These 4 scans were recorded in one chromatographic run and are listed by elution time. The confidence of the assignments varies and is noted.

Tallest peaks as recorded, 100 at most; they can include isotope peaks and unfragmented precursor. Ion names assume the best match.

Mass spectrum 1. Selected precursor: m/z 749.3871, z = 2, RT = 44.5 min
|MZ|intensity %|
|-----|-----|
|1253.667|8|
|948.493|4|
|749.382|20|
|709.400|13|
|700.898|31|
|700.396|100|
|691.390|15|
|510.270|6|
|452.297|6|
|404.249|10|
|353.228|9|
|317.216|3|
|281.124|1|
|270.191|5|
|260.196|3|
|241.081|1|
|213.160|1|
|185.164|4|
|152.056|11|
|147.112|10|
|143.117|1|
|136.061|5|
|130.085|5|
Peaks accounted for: 147.112 [y(1)], 260.196 [y(2)], 317.216 [y(3)], 404.249 [y(4)], 948.493 [y(9)], 270.191 [b(2)], 130.085 [y(1)-NH3], 353.228 [b(3)-H3PO4], 452.297 [b(4)-H3PO4], 700.396 [prec-H3PO4²⁺], 749.382 [prec²⁺], 700.898 [prec-H3PO4²⁺ isotope]
Plausible peptides:
1. RLT[Phospho]VSSLQESGLK	0.98
Monoisotopic mass: 1496.7600 Da | Bonds covered: 6 of 12 | Source protein: Filamin-A (FLNA, P21333) | Residues: 2334-2346 | Measured neutral mass: 1496.760 Da | Stretches of unproven order: R1-L2, T3-V4, S5-E9

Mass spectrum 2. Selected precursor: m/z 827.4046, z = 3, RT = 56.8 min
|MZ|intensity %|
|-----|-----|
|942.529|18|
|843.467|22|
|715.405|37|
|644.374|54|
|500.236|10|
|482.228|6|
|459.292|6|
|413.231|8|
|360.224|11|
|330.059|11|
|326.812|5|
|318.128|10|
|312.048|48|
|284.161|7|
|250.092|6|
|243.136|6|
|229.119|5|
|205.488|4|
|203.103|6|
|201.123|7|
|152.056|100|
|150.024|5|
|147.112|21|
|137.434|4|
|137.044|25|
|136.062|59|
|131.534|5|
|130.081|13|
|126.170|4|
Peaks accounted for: 147.112 [y(1)], 360.224 [y(3)], 459.292 [y(4)], 644.374 [y(6)], 715.405 [y(7)], 843.467 [y(8)], 942.529 [y(9)], 203.103 [b(2)], 318.128 [b(3)], 500.236 [b(5)-H2O]
Plausible peptides:
1. TTDLSIQS[Phospho]PSADLEVQAGQVNVK	0.60
2. TTDLS[Phospho]IQSPSADLEVQAGQVNVK	0.20
3. TTDLSIQSPS[Phospho]ADLEVQAGQVNVK	0.10
These differ only in where the modification sits.
Source protein: Protein AHNAK2 (AHNAK2, Q8IVF2) | Residues: 1703-1725 | Measured neutral mass: 2479.192 Da

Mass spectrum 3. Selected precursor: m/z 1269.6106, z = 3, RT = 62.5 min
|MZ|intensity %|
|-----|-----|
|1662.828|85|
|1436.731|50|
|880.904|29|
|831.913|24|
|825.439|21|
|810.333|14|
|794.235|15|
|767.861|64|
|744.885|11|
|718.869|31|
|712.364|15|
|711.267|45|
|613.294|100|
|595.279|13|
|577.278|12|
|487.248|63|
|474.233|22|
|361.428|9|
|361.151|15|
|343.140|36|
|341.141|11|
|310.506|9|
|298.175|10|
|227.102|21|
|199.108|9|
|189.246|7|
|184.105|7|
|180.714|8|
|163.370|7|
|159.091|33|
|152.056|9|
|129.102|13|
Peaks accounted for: 487.248 [y(4)], 711.267 [y(6)], 810.333 [y(7)], 767.861 [y(14)²⁺], 880.904 [y(16)²⁺], 361.151 [b(3)], 474.233 [b(4)], 744.885 [b(14)²⁺], 129.102 [y(1)-H2O], 613.294 [y(6)-H3PO4], 712.364 [y(7)-H3PO4], 825.439 [y(8)-H3PO4], 1436.731 [y(14)-H3PO4], 718.869 [y(14)-H3PO4²⁺], 1662.828 [y(16)-H3PO4], 831.913 [y(16)-H3PO4²⁺], 343.140 [b(3)-H2O], 199.108 [internal PE-CO], 227.102 [internal PE], 298.175 [internal PLS], 341.141 [internal PQD], 159.091 [imm(W)]
Plausible peptides:
1. SSWLMTSKPSALAQETSLGAPEPLSGEQLVGS[Phospho]PQDK	0.90
Monoisotopic mass: 3805.8122 Da | Bonds covered: 8 of 35 | Source protein: DNA excision repair protein ERCC-6-like (ERCC6L, Q2NKX8) | Residues: 1157-1192 | Measured neutral mass: 3805.810 Da | Stretches of unproven order: S1-W3, M5-Q14, E15-A20, P21-E22, P23-L29, G31-S32, P33-K36

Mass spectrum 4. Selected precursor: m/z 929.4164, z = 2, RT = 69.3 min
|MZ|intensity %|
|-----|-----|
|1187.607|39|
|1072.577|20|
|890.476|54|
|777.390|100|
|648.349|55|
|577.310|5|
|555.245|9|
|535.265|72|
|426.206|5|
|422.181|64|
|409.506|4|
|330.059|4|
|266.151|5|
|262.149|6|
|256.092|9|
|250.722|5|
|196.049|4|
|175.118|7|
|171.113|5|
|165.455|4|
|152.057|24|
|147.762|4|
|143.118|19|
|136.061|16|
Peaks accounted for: 175.118 [y(1)], 262.149 [y(2)], 422.181 [y(3)], 535.265 [y(4)], 648.349 [y(5)], 777.390 [y(6)], 890.476 [y(7)], 171.113 [b(2)], 1072.577 [y(9)-H3PO4], 1187.607 [y(10)-H3PO4], 555.245 [b(6)-H2O], 143.118 [a(2)]
Plausible peptides:
1. GLGTDEDS[Phospho]LIEIIC[Carbamidomethyl]SR	0.99
Monoisotopic mass: 1856.8227 Da | Bonds covered: 8 of 15 | Measured neutral mass: 1856.818 Da | Stretches of unproven order: G1-L2, G3-L9

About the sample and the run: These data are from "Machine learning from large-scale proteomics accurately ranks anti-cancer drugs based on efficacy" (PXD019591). Species of origin: Homo sapiens. Sample conditions: material: cancer cell line. Peptides were produced with trypsin as the protease. Mass spectrometer: Q Exactive Plus.